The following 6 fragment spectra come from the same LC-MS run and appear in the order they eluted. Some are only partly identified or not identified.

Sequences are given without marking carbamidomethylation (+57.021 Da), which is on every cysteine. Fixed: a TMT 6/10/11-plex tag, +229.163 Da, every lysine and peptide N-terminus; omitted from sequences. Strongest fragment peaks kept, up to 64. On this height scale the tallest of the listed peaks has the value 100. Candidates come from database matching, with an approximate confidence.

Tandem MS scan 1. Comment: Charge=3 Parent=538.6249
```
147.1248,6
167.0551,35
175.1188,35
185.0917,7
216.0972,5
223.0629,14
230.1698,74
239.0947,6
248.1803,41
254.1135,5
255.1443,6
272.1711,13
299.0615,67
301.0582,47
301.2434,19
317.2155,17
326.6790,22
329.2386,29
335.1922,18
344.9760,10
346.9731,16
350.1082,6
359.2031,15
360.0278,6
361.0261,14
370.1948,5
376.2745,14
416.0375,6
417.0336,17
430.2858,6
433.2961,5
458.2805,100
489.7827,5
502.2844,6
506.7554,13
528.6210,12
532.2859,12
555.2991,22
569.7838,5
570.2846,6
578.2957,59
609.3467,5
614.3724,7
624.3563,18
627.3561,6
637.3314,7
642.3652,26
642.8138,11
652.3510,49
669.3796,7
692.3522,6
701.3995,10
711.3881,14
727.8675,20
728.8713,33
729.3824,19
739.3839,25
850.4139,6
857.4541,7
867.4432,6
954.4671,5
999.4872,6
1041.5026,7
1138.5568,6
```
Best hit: VEPSSQSPGRSPR picked at isotope +1
Assignment confidence: 99%
Elemental formula: C64[13C]4H114N21[15N]O23
Monoisotopic mass: 1611.8532 Da
Intensity explained: 57%
Cleavages seen: 8 of 12
From protein: ELKS/Rab6-interacting/CAST family member 1 (ERC1, Q8IUD2)
Fragment ions:
```
147.1248,6 [?]
167.0551,35 [?]
175.1188,35 [y1]
185.0917,7 [internal PS]
216.0972,5 [internal SQ]
223.0629,14 [?]
230.1698,74 [cleaved tag]
239.0947,6 [?]
248.1803,41 [?]
254.1135,5 [?]
255.1443,6 [y2-NH3]
272.1711,13 [y2]
299.0615,67 [?]
301.0582,47 [?]
301.2434,19 [a1]
317.2155,17 [?]
326.6790,22 [y6-NH3++]
329.2386,29 [b1]
335.1922,18 [y6++]
344.9760,10 [?]
346.9731,16 [?]
350.1082,6 [?]
359.2031,15 [y3]
360.0278,6 [?]
361.0261,14 [?]
370.1948,5 [y7-NH3++]
376.2745,14 [?]
416.0375,6 [?]
417.0336,17 [?]
430.2858,6 [a2]
433.2961,5 [?]
458.2805,100 [b2]
489.7827,5 [?]
502.2844,6 [?]
506.7554,13 [?]
528.6210,12 [?]
532.2859,12 [precursor-H2O+++]
555.2991,22 [y5-NH3]
569.7838,5 [y11-NH3++]
570.2846,6 [y11-NH3++ isotope]
578.2957,59 [y11++]
609.3467,5 [?]
614.3724,7 [a4]
624.3563,18 [b4-H2O]
627.3561,6 [?]
637.3314,7 [?]
642.3652,26 [b4]
642.8138,11 [y12++]
652.3510,49 [y6-NH3]
669.3796,7 [y6]
692.3522,6 [?]
701.3995,10 [?]
711.3881,14 [b5-H2O]
727.8675,20 [?]
728.8713,33 [?]
729.3824,19 [?]
739.3839,25 [y7-NH3]
850.4139,6 [?]
857.4541,7 [b6]
867.4432,6 [y8-NH3]
954.4671,5 [y9-NH3]
999.4872,6 [?]
1041.5026,7 [y10-NH3]
1138.5568,6 [y11-NH3]
```

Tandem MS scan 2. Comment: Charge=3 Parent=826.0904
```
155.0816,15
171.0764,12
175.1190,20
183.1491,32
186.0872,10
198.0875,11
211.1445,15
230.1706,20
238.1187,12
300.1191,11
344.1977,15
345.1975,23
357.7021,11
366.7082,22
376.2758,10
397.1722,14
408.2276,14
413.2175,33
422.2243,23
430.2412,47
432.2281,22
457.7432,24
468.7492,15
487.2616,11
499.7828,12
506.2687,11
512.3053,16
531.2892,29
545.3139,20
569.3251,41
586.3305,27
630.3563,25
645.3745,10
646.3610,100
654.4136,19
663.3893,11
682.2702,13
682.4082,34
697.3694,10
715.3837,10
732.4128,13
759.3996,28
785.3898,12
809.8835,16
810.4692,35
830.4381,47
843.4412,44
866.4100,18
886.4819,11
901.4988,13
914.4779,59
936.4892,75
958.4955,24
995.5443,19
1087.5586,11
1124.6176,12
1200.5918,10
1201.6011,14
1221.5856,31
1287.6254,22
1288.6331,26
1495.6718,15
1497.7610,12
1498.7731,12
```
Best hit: DSLM(ox)SQAPISNQQAEVTPTGR picked at isotope +1
Assignment confidence: 90%
Elemental formula: C99[13C]4H172N29[15N]O38S
Monoisotopic mass: 2474.2274 Da
Intensity explained: 40%
Cleavages seen: 13 of 20
From protein: Myomegalin (PDE4DIP, Q5VU43)
Fragment ions:
```
155.0816,15 [?]
171.0764,12 [?]
175.1190,20 [y1]
183.1491,32 [?]
186.0872,10 [?]
198.0875,11 [?]
211.1445,15 [?]
230.1706,20 [cleaved tag]
238.1187,12 [?]
300.1191,11 [?]
344.1977,15 [?]
345.1975,23 [b1]
357.7021,11 [?]
366.7082,22 [?]
376.2758,10 [?]
397.1722,14 [?]
408.2276,14 [?]
413.2175,33 [y4-NH3]
422.2243,23 [?]
430.2412,47 [y4]
432.2281,22 [b2]
457.7432,24 [?]
468.7492,15 [?]
487.2616,11 [?]
499.7828,12 [?]
506.2687,11 [?]
512.3053,16 [?]
531.2892,29 [y5]
545.3139,20 [b3]
569.3251,41 [?]
586.3305,27 [?]
630.3563,25 [y6]
645.3745,10 [?]
646.3610,100 [?]
654.4136,19 [?]
663.3893,11 [?]
682.2702,13 [?]
682.4082,34 [?]
697.3694,10 [?]
715.3837,10 [b5-CH4SO]
732.4128,13 [?]
759.3996,28 [y7]
785.3898,12 [?]
809.8835,16 [?]
810.4692,35 [?]
830.4381,47 [y8]
843.4412,44 [b6-CH4SO]
866.4100,18 [?]
886.4819,11 [?]
901.4988,13 [?]
914.4779,59 [b7-CH4SO]
936.4892,75 [?]
958.4955,24 [y9]
995.5443,19 [?]
1087.5586,11 [?]
1124.6176,12 [b9-CH4SO]
1200.5918,10 [y11]
1201.6011,14 [y11 isotope]
1221.5856,31 [?]
1287.6254,22 [y12]
1288.6331,26 [y12 isotope]
1495.6718,15 [?]
1497.7610,12 [y14]
1498.7731,12 [y14 isotope]
```

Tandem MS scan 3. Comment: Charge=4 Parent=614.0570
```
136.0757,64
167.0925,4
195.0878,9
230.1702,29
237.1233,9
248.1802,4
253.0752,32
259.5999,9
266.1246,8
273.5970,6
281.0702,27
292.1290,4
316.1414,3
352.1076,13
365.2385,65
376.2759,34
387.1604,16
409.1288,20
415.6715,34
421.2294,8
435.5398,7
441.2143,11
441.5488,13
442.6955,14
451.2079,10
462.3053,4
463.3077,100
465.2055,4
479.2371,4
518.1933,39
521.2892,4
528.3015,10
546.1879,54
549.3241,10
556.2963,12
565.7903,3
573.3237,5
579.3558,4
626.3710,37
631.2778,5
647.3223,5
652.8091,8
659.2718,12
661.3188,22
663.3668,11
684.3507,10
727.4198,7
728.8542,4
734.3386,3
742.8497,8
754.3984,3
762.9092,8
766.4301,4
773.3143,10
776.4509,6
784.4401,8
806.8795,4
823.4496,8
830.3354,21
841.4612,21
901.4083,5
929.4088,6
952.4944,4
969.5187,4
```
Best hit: CHAGHLN(-nh3)GVYYQGGTYSK
Assignment confidence: 35%
Fragment ions:
```
136.0757,64 [imm. Y]
167.0925,4 [?]
195.0878,9 [?]
230.1702,29 [cleaved tag]
237.1233,9 [?]
248.1802,4 [?]
253.0752,32 [?]
259.5999,9 [?]
266.1246,8 [internal HAG]
273.5970,6 [?]
281.0702,27 [?]
292.1290,4 [?]
316.1414,3 [?]
352.1076,13 [?]
365.2385,65 [?]
376.2759,34 [y1]
387.1604,16 [?]
409.1288,20 [?]
415.6715,34 [?]
421.2294,8 [?]
435.5398,7 [?]
441.2143,11 [b10+++]
441.5488,13 [b10+++ isotope]
442.6955,14 [?]
451.2079,10 [?]
462.3053,4 [?]
463.3077,100 [y2]
465.2055,4 [?]
479.2371,4 [?]
518.1933,39 [?]
521.2892,4 [?]
528.3015,10 [?]
546.1879,54 [?]
549.3241,10 [?]
556.2963,12 [?]
565.7903,3 [?]
573.3237,5 [?]
579.3558,4 [?]
626.3710,37 [y3]
631.2778,5 [?]
647.3223,5 [?]
652.8091,8 [b10-NH3++]
659.2718,12 [?]
661.3188,22 [b10++]
663.3668,11 [?]
684.3507,10 [?]
727.4198,7 [y4]
728.8542,4 [?]
734.3386,3 [b11-NH3++]
742.8497,8 [b11++]
754.3984,3 [?]
762.9092,8 [?]
766.4301,4 [y5-H2O]
773.3143,10 [?]
776.4509,6 [?]
784.4401,8 [y5]
806.8795,4 [b12++]
823.4496,8 [y6-H2O]
830.3354,21 [?]
841.4612,21 [y6]
901.4083,5 [?]
929.4088,6 [?]
952.4944,4 [y7-NH3]
969.5187,4 [y7]
```

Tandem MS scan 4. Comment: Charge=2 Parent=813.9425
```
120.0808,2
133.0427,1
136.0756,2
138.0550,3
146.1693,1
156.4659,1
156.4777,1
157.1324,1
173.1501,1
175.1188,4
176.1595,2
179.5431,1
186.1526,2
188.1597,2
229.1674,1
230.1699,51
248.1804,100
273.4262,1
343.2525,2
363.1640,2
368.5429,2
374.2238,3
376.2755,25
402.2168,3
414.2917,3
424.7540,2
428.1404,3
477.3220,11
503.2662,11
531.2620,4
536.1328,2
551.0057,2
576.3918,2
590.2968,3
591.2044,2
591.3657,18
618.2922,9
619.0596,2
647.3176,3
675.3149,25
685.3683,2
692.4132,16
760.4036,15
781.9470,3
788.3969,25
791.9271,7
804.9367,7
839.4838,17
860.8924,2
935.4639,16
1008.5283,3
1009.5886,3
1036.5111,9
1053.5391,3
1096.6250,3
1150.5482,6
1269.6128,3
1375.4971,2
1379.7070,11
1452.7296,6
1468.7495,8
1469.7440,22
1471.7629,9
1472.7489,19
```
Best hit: GS(fo)ESGIFTNTK
Assignment confidence: 65%
Lower-ranked matches: GSES(fo)GIFTNTK, 20%
From protein: Fibrinogen alpha chain (FGA, P02671)
Fragment ions (best match):
```
120.0808,2 [imm. F]
133.0427,1 [?]
136.0756,2 [?]
138.0550,3 [?]
146.1693,1 [?]
156.4659,1 [?]
156.4777,1 [?]
157.1324,1 [?]
173.1501,1 [?]
175.1188,4 [?]
176.1595,2 [?]
179.5431,1 [?]
186.1526,2 [?]
188.1597,2 [?]
229.1674,1 [?]
230.1699,51 [cleaved tag]
248.1804,100 [?]
273.4262,1 [?]
343.2525,2 [?]
363.1640,2 [internal FTN]
368.5429,2 [?]
374.2238,3 [a2]
376.2755,25 [y1]
402.2168,3 [b2]
414.2917,3 [?]
424.7540,2 [?]
428.1404,3 [?]
477.3220,11 [y2]
503.2662,11 [a3]
531.2620,4 [b3]
536.1328,2 [?]
551.0057,2 [?]
576.3918,2 [?]
590.2968,3 [a4]
591.2044,2 [?]
591.3657,18 [y3]
618.2922,9 [b4]
619.0596,2 [?]
647.3176,3 [a5]
675.3149,25 [b5]
685.3683,2 [?]
692.4132,16 [y4]
760.4036,15 [a6]
781.9470,3 [?]
788.3969,25 [b6]
791.9271,7 [?]
804.9367,7 [precursor-H2O++]
839.4838,17 [y5]
860.8924,2 [?]
935.4639,16 [b7]
1008.5283,3 [?]
1009.5886,3 [y7]
1036.5111,9 [b8]
1053.5391,3 [?]
1096.6250,3 [y8]
1150.5482,6 [b9]
1269.6128,3 [?]
1375.4971,2 [?]
1379.7070,11 [?]
1452.7296,6 [?]
1468.7495,8 [?]
1469.7440,22 [?]
1471.7629,9 [?]
1472.7489,19 [?]
```

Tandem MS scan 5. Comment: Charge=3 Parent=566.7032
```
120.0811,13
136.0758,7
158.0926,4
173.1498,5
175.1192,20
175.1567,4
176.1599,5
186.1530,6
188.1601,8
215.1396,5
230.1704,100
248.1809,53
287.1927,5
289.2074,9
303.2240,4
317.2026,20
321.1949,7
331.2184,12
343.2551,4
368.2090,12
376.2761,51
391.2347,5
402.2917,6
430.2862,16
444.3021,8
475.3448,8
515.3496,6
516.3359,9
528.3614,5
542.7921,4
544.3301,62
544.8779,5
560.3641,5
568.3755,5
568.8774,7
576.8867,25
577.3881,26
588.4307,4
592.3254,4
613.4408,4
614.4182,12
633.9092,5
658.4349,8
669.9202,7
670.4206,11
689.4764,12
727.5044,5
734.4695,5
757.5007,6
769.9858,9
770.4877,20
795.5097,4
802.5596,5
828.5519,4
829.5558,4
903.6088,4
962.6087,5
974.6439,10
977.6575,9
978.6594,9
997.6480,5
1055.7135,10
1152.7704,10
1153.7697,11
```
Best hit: SLNPPLTIVRK picked at isotope +2
Assignment confidence: 99%
Elemental formula: C72[13C]8H140N18[15N]2O19
Monoisotopic mass: 1695.0813 Da
Intensity explained: 54%
Cleavages seen: 5 of 10
From protein: E3 ubiquitin-protein ligase TRIP12 (TRIP12, Q14669)
Fragment ions:
```
120.0811,13 [?]
136.0758,7 [?]
158.0926,4 [?]
173.1498,5 [?]
175.1192,20 [?]
175.1567,4 [?]
176.1599,5 [?]
186.1530,6 [?]
188.1601,8 [?]
215.1396,5 [?]
230.1704,100 [cleaved tag]
248.1809,53 [?]
287.1927,5 [?]
289.2074,9 [a1]
303.2240,4 [?]
317.2026,20 [b1]
321.1949,7 [?]
331.2184,12 [?]
343.2551,4 [?]
368.2090,12 [?]
376.2761,51 [y1]
391.2347,5 [?]
402.2917,6 [a2]
430.2862,16 [b2]
444.3021,8 [?]
475.3448,8 [?]
515.3496,6 [y2-NH3]
516.3359,9 [a3]
528.3614,5 [y7++]
542.7921,4 [?]
544.3301,62 [b3]
544.8779,5 [?]
560.3641,5 [precursor-NH3+++]
568.3755,5 [y8-NH3++]
568.8774,7 [y8-NH3++ isotope]
576.8867,25 [y8++]
577.3881,26 [y8++ isotope]
588.4307,4 [?]
592.3254,4 [?]
613.4408,4 [?]
614.4182,12 [y3-NH3]
633.9092,5 [y9++]
658.4349,8 [?]
669.9202,7 [?]
670.4206,11 [?]
689.4764,12 [?]
727.5044,5 [y4-NH3]
734.4695,5 [?]
757.5007,6 [?]
769.9858,9 [?]
770.4877,20 [?]
795.5097,4 [?]
802.5596,5 [?]
828.5519,4 [y5-NH3]
829.5558,4 [y5-NH3 isotope]
903.6088,4 [?]
962.6087,5 [?]
974.6439,10 [?]
977.6575,9 [?]
978.6594,9 [?]
997.6480,5 [?]
1055.7135,10 [y7]
1152.7704,10 [y8]
1153.7697,11 [y8 isotope]
```

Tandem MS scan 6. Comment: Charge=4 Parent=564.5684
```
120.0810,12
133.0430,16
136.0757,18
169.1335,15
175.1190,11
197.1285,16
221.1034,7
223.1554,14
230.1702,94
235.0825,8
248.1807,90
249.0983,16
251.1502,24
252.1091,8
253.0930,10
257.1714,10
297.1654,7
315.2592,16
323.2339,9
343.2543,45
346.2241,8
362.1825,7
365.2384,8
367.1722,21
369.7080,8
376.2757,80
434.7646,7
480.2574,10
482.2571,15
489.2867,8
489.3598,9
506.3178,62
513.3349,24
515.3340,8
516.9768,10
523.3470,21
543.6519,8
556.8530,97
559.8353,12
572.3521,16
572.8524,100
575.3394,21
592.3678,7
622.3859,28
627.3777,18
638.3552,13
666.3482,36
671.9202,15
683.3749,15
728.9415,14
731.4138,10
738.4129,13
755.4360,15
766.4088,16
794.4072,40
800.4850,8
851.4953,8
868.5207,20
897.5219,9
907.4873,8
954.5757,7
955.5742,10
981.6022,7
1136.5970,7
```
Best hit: IYCQITQHLLQNHK picked at isotope +1
Assignment confidence: 99%
Elemental formula: C95[13C]8H166N26[15N]2O26S
Monoisotopic mass: 2253.2458 Da
Intensity explained: 47%
Cleavages seen: 12 of 13
From protein: cGMP-inhibited 3',5'-cyclic phosphodiesterase 3A (PDE3A, Q14432)
Fragment ions:
```
120.0810,12 [?]
133.0430,16 [imm. C(cam)]
136.0757,18 [imm. Y]
169.1335,15 [?]
175.1190,11 [?]
197.1285,16 [?]
221.1034,7 [?]
223.1554,14 [?]
230.1702,94 [cleaved tag]
235.0825,8 [?]
248.1807,90 [?]
249.0983,16 [?]
251.1502,24 [?]
252.1091,8 [?]
253.0930,10 [?]
257.1714,10 [y2++]
297.1654,7 [?]
315.2592,16 [a1]
323.2339,9 [?]
343.2543,45 [b1]
346.2241,8 [?]
362.1825,7 [?]
365.2384,8 [?]
367.1722,21 [internal TQH]
369.7080,8 [y4-NH3++]
376.2757,80 [y1]
434.7646,7 [y5++]
480.2574,10 [internal ITQH]
482.2571,15 [?]
489.2867,8 [?]
489.3598,9 [?]
506.3178,62 [b2]
513.3349,24 [y2]
515.3340,8 [?]
516.9768,10 [?]
523.3470,21 [?]
543.6519,8 [?]
556.8530,97 [?]
559.8353,12 [y7++]
572.3521,16 [?]
572.8524,100 [?]
575.3394,21 [?]
592.3678,7 [?]
622.3859,28 [?]
627.3777,18 [y3]
638.3552,13 [a3]
666.3482,36 [b3]
671.9202,15 [?]
683.3749,15 [?]
728.9415,14 [?]
731.4138,10 [?]
738.4129,13 [y4-NH3]
755.4360,15 [y4]
766.4088,16 [a4]
794.4072,40 [b4]
800.4850,8 [?]
851.4953,8 [y5-NH3]
868.5207,20 [y5]
897.5219,9 [?]
907.4873,8 [b5]
954.5757,7 [?]
955.5742,10 [?]
981.6022,7 [y6]
1136.5970,7 [b7]
```

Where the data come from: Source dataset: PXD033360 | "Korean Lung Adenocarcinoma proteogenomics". Taxonomy: Homo sapiens. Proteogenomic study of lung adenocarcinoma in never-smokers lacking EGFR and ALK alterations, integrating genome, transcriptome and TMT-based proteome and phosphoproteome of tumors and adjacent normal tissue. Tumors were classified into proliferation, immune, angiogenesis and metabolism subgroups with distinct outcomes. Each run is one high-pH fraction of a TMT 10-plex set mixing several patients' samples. Sample conditions: material: lung tissue; clinical group: never-smoker lung adenocarcinoma without EGFR or ALK alteration; extract: tryptic peptides, high-pH reversed-phase fraction, global proteome; fraction: 1. The sample was digested using trypsin. Setup: Q Exactive, HCD.